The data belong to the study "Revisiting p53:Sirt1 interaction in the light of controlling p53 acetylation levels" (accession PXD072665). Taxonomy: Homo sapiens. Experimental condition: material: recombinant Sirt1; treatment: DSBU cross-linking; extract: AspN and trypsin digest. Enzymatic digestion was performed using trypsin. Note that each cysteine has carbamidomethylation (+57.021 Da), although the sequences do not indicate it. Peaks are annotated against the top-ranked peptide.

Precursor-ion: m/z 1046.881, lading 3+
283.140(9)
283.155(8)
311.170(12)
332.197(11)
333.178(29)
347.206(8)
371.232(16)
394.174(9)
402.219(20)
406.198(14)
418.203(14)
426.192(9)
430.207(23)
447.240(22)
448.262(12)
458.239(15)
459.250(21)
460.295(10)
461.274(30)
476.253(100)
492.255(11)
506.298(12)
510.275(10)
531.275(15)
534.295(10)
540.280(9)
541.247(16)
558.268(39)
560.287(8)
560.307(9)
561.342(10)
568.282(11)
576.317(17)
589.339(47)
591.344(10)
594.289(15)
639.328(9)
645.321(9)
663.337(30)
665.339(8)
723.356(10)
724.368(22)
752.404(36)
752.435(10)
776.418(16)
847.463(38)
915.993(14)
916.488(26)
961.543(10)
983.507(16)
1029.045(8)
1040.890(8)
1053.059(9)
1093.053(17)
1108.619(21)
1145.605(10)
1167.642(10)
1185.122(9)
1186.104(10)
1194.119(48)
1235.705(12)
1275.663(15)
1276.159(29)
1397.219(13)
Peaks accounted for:
333.178: y_3 +EGK
461.274: y_4 +K
663.337: y_6 +SD
776.418: y_7 +L
847.463: y_8 +A
1235.705: y_11 +KFI
1053.059: y_18++
1145.605: y_20++ +GQ
1194.119: y_21++ +P
1275.663: y_22++ +Y
347.206: b_3 +FAK
476.253: b_4 +E
589.339: b_5 +I
752.404: b_6 +Y
645.321: y_6-H2O
1185.122: y_21-H2O++
458.239: b_4-H2O
561.342: a_5
1040.890: precursor-H2O+++
283.140: PGQ internal
332.197: FIA internal
371.232: KEI internal
406.198: EIY internal
426.192: CHK internal
460.295: KFIA internal
534.295: KEIY internal
558.268: PGQFQ internal
1276.159: y_22++ isotope
Proposed peptide: FAKEIYPGQFQPSLCHKFIALSDKEGK (prob. 90%)
Mods: only the fixed ones | Theoretical neutral mass: 3137.6008 Da | Intensity explained: 56% | Bond coverage: 12 of 26 | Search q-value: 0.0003 | Protein: NAD-dependent protein deacetylase sirtuin-1 (SIRT1, Q96EB6) | Position in protein: 312-338 | Neutral mass: 3137.621 Da | Order not shown by the fragments: F1-K3, G8-Q9, F10-H16, K17-I19, S22-D23, E25-K27